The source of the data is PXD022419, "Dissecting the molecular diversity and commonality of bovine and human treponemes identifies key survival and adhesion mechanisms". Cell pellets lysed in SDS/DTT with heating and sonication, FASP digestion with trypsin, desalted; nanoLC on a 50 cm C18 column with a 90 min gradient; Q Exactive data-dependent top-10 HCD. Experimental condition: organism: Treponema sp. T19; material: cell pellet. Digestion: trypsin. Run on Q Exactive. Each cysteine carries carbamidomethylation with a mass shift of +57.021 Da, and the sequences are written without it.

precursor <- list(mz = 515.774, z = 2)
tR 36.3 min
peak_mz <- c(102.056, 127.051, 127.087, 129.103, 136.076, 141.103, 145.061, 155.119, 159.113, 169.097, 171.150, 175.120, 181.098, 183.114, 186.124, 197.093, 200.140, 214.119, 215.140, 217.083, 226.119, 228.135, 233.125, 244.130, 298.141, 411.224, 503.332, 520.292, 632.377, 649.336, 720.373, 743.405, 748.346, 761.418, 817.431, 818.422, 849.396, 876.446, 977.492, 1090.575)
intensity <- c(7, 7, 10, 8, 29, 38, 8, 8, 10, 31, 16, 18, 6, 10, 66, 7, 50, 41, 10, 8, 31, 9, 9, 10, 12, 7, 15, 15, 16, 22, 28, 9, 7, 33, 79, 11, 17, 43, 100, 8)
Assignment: NVPAEIMTR
How sure: 99%
Modified residues: none; Calculated mass: 1029.5277 Da; Matched intensity: 35%; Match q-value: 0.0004; Protein match: Aminotransferase class V domain-containing protein (HMPREF9195_01932, A0AA87NRW9); Position in protein: 319-327; Neutral mass: 1029.533 Da
Peak labels: 102.056 immonium E | 175.120 y1 | 186.124 a2 | 197.093 b2-17 | 214.119 b2 | 298.141 int PAE | 411.224 int PAEI | 520.292 y4 | 649.336 y5 | 720.373 y6 | 817.431 y7